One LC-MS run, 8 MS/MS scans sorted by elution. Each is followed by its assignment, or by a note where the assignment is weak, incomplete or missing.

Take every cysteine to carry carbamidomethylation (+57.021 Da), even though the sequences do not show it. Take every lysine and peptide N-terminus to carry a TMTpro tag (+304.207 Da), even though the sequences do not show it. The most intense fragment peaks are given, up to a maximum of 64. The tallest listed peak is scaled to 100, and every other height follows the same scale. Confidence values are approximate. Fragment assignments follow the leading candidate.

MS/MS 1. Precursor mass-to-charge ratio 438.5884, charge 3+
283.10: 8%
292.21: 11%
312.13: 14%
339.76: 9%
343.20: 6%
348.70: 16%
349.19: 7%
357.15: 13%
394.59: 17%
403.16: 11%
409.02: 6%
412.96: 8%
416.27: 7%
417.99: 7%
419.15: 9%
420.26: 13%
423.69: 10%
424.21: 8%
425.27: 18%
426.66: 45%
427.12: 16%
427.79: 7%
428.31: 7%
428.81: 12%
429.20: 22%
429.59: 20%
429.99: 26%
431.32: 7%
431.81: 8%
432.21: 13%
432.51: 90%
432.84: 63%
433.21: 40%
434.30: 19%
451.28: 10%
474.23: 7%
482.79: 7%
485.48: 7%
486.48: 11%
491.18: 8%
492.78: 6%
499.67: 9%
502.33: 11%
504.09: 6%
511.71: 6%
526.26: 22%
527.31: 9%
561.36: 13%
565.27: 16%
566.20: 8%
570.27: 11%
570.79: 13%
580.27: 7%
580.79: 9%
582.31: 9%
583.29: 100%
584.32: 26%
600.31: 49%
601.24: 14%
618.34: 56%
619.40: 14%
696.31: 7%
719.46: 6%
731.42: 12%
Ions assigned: 312.13 y(2) +HR, 425.27 y(3) +L, 526.26 y(4) +T, 583.29 y(5) +G, 292.21 y(5)++, 696.31 y(6) +L, 348.70 y(6)++, 618.34 b(3) +EPS, 731.42 b(4) +L, 570.27 b(8)++, 600.31 b(3)-H2O, 492.78 b(7)-H2O++, 432.51 parent-H2O+++, 527.31 y(4) isotope, 584.32 y(5) isotope, 601.24 b(3)-H2O isotope, 619.40 b(3) isotope
Best candidate: EPSLGTLHR, 0.99
Calculated monoisotopic mass: 1312.7424 Da
Mass error: +0.7 ppm
Measured neutral mass: 1312.743 Da
Termini: one end was not made by the enzyme
Order taken from the database: E1-S3

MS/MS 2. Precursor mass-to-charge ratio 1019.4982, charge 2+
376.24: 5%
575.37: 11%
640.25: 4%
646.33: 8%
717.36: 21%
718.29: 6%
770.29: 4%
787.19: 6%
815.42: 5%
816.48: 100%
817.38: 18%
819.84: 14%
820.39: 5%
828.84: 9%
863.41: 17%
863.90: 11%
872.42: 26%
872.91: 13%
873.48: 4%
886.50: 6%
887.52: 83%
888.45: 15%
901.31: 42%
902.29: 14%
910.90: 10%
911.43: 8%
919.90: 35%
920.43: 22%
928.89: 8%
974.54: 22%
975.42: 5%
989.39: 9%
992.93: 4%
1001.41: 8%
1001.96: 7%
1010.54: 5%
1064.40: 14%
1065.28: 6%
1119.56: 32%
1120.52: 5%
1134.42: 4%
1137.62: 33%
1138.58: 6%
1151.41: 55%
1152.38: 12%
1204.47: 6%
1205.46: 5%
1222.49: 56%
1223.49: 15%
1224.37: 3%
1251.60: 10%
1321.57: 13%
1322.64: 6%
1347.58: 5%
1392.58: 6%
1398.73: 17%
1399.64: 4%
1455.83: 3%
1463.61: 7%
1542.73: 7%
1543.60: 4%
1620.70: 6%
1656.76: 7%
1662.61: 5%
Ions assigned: 640.25 y(6), 787.19 y(7) +M(+15.99), 901.31 y(8) +N, 1064.40 y(9) +Y, 1151.41 y(10) +S, 1222.49 y(11) +A, 1321.57 y(12) +V, 1392.58 y(13) +A, 1463.61 y(14) +A, 1662.61 y(16) +AQ, 376.24 b(1) +A, 575.37 b(3) +AQ, 646.33 b(4) +A, 717.36 b(5) +A, 816.48 b(6) +V, 887.52 b(7) +A, 974.54 b(8) +S, 1137.62 b(9) +Y, 1251.60 b(10) +N, 1398.73 b(11) +M(+15.99), 1455.83 b(12) +G, 1542.73 b(13) +S, 1656.76 b(14) +N, 770.29 y(7)-NH3, 1134.42 y(10)-NH3, 1204.47 y(11)-H2O, 1119.56 b(9)-H2O, 1010.54 parent-H2O++, 718.29 b(5) isotope, 817.38 b(6) isotope, 888.45 b(7) isotope, 902.29 y(8) isotope, 975.42 b(8) isotope, 1065.28 y(9) isotope, 1138.58 b(9) isotope, 1152.38 y(10) isotope, 1223.49 y(11) isotope, 1322.64 y(12) isotope, 1399.64 b(11) isotope, 1543.60 b(13) isotope
Best candidate: AAQAAVASYNM(+15.99)GSNSLY, 0.99
Calculated monoisotopic mass: 2036.9798 Da
Mass error: +1.0 ppm
Measured neutral mass: 2036.982 Da
Termini: one end was not made by the enzyme
Order taken from the database: A2-Q3, S15-Y17

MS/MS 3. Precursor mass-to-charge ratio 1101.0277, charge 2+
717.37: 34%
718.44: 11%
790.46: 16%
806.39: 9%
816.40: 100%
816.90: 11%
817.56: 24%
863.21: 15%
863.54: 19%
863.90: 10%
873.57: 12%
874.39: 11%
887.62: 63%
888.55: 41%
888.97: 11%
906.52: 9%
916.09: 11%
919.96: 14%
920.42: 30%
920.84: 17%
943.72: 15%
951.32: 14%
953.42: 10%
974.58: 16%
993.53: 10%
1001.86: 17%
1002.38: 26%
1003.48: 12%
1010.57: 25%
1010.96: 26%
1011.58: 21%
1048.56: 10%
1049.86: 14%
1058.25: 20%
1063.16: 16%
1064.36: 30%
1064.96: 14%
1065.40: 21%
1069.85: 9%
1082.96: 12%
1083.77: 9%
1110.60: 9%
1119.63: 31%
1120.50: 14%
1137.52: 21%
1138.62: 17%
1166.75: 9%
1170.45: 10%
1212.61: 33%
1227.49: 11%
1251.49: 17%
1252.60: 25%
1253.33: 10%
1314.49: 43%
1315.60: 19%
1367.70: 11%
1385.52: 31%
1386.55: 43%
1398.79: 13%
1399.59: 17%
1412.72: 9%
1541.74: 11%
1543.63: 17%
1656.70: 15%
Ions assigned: 1064.36 y(9), 1227.49 y(10) +Y, 1314.49 y(11) +S, 1385.52 y(12) +A, 717.37 b(5), 816.40 b(6) +V, 887.62 b(7) +A, 974.58 b(8) +S, 1137.52 b(9) +Y, 1656.70 b(14), 1119.63 b(9)-H2O, 718.44 b(5) isotope, 888.55 b(7) isotope, 1138.62 b(9) isotope, 1315.60 y(11) isotope
Best candidate: AAQAAVASYNM(+15.99)GSNSLYY, 0.90
Calculated monoisotopic mass: 2200.0431 Da
Mass error: -1.0 ppm
Measured neutral mass: 2200.041 Da
Termini: one end was not made by the enzyme
Order taken from the database: A1-A5, N10-N14, S15-Y18

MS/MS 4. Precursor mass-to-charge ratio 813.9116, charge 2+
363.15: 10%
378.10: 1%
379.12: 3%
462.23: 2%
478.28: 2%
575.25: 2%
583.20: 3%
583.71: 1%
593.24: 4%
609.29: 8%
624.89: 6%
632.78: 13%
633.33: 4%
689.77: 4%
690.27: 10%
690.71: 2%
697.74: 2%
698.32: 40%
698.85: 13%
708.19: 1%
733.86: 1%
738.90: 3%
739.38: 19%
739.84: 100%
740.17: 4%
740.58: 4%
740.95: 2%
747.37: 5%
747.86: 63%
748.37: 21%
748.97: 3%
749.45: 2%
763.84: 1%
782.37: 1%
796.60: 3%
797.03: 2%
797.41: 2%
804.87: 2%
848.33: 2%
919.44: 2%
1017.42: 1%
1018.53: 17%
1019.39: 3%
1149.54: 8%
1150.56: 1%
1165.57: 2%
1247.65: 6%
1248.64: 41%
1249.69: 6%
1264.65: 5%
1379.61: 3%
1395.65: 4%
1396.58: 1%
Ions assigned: 363.15 y(3) +MVN, 462.23 y(4) +V, 609.29 y(5) +M(+15.99), 919.44 b(6), 1018.53 b(7) +V, 1165.57 b(8) +M(+15.99), 1264.65 b(9) +V, 1395.65 b(10) +M, 690.27 y(6)-H2O, 1247.65 b(9)-NH3, 804.87 parent-H2O++, 1019.39 b(7) isotope, 1396.58 b(10) isotope
Best candidate: NLDSNAVM(+15.99)VMVN, 0.50 / NLDSNAVMVM(+15.99)VN, 0.40
Measured neutral mass: 1625.809 Da

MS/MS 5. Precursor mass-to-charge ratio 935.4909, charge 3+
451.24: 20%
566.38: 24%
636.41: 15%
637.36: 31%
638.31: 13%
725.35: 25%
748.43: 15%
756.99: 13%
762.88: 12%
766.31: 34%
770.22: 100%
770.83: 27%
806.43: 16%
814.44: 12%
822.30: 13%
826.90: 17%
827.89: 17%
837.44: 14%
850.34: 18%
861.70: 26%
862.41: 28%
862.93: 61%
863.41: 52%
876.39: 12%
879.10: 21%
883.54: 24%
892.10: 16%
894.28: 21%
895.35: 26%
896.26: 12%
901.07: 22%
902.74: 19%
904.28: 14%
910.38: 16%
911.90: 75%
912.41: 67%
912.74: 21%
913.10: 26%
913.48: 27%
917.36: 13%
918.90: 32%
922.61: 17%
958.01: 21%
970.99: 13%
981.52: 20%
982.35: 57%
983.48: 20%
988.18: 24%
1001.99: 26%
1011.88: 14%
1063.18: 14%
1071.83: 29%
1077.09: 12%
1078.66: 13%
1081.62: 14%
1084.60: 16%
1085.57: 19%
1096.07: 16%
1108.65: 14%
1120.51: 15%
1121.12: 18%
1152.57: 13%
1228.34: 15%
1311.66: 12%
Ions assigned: 451.24 y(1) +K, 566.38 y(2) +D, 637.36 y(3) +A, 766.31 y(4) +E, 895.35 y(5) +Q(+0.98), 982.35 y(6) +S, 1081.62 y(7) +V, 1152.57 y(8) +A, 837.44 b(6), 1108.65 b(9) +AAE, 770.22 b(13)++, 826.90 b(14)++ +L, 862.93 b(15)++ +A, 911.90 b(16)++ +V, 1084.60 b(19)++ +SQ(+0.98)E, 896.26 y(5) isotope, 983.48 y(6) isotope
Best candidate: VVYGGGAAEISCALAVSQ(+0.98)EADK, 0.85
Calculated monoisotopic mass: 2803.4559 Da
Mass error: -1.8 ppm
Measured neutral mass: 2803.451 Da
Order taken from the database: V1-G6, A7-E9, I10-A13

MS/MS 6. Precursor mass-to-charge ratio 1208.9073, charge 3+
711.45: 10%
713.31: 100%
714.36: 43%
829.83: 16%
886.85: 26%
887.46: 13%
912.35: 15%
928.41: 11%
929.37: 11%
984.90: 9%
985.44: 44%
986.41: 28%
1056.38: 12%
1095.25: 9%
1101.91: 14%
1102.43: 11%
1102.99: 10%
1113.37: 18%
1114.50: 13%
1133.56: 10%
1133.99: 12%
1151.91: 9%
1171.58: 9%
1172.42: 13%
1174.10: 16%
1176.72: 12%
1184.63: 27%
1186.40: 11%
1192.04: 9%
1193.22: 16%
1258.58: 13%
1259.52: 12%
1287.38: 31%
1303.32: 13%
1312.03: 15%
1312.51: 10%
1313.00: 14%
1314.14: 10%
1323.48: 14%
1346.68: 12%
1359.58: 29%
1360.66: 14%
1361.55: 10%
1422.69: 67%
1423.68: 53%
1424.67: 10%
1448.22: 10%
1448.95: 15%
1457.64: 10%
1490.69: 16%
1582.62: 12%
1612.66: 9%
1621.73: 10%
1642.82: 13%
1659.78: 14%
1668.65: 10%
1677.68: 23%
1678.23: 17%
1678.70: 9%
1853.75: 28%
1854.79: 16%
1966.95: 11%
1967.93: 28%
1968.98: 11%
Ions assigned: 713.31 y(6), 928.41 y(8) +SQ, 985.44 y(9) +G, 1171.58 y(10) +W, 1258.58 y(11) +S, 1359.58 y(12) +T, 829.83 y(15)++ +Q(+0.98)GI, 886.85 y(16)++ +L, 1101.91 y(20)++, 912.35 b(6), 1056.38 b(8) +SG, 1113.37 b(9) +G, 1323.48 b(11) +PL, 1422.69 b(12) +V, 1582.62 b(13) +C, 1853.75 b(16) +DGV, 1966.95 b(17) +L, 1133.99 b(20)++ +Q(+0.98)GI, 1677.68 b(30)++, 714.36 y(6) isotope, 986.41 y(9) isotope, 1114.50 b(9) isotope, 1259.52 y(11) isotope, 1360.66 y(12) isotope, 1423.68 b(12) isotope, 1854.79 b(16) isotope
Best candidate: STCSGDSGGPLVCDGVLQ(+0.98)GITSWGSQPCALPR, 0.35
Measured neutral mass: 3623.700 Da

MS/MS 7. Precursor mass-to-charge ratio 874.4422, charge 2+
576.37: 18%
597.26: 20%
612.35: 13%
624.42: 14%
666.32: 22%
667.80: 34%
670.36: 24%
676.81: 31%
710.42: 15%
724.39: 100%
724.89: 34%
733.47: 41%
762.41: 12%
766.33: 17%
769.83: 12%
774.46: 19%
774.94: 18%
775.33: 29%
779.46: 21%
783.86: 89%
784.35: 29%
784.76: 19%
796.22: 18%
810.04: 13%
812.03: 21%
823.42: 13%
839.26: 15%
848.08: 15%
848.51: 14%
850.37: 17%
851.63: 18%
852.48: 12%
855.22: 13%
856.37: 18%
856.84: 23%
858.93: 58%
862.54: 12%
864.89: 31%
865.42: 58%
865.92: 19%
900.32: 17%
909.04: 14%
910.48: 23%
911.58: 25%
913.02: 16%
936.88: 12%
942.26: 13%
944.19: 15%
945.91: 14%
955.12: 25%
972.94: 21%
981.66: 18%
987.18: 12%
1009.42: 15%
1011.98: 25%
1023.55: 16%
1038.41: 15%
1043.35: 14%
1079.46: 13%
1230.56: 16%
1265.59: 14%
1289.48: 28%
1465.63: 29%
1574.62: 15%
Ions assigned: 597.26 y(5), 710.42 y(6) +L, 666.32 b(3) +ETM, 779.46 b(4) +L, 981.66 b(6) +SD, 1038.41 b(7) +G, 1265.59 b(9) +LN, 1465.63 b(11) +SL, 848.51 b(5)-H2O, 865.42 parent-H2O++
Best candidate: ETMLSDGLNSLTY, 0.90
Calculated monoisotopic mass: 1746.8671 Da
Mass error: +1.6 ppm
Measured neutral mass: 1746.870 Da
Termini: one end was not made by the enzyme
Order taken from the database: E1-M3, S5-D6, S10-L11, T12-Y13

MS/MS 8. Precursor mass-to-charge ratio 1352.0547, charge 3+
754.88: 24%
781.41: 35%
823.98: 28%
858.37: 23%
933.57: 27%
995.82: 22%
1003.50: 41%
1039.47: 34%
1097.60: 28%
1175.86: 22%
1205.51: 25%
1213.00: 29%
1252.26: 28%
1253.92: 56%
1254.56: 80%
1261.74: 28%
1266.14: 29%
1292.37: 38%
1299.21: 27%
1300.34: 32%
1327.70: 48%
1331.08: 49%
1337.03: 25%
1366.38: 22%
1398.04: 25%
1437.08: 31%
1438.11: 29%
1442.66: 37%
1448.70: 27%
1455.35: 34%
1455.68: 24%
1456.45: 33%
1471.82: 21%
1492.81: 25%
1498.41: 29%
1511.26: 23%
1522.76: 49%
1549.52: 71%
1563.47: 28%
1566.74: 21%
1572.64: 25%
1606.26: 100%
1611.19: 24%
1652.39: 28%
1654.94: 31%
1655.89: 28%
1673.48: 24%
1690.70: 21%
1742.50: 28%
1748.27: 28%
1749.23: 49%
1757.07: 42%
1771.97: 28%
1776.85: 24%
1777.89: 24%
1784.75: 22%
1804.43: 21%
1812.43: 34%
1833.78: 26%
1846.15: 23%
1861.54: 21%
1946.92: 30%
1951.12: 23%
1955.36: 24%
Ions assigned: 781.41 y(5), 1097.60 y(8) +GQM, 1327.70 y(10) +ET, 1442.66 y(11) +D, 754.88 b(8)++, 933.57 b(11)++ +QDN, 1039.47 b(13)++ +IV, 1213.00 b(16)++ +AEF, 1498.41 b(22)-H2O++, 1951.12 a(12)
Best candidate: KDPEGLFLQDNIVAEFSVDETGQMSATAK at M+1, 0.85
Calculated monoisotopic mass: 4052.1234 Da
Measured neutral mass: 4053.142 Da (M+1 peak)
Order taken from the database: K1-L8, Q9-N11, I12-V13, A14-F16, S17-V18, E20-T21, G22-M24, S25-K29

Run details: The sample was prepared from Macaca mulatta. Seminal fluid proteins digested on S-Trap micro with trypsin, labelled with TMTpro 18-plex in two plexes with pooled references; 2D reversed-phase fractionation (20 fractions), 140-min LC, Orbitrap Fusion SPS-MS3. The sample: run type: fraction series; material: seminal fluid; mixed conditions: pre-THC, moderate THC, heavy THC and post-discontinuation samples plus pooled reference. For digestion, trypsin was used. Spectra were acquired on Orbitrap Fusion. Fragment tolerance: 0.5 m/z.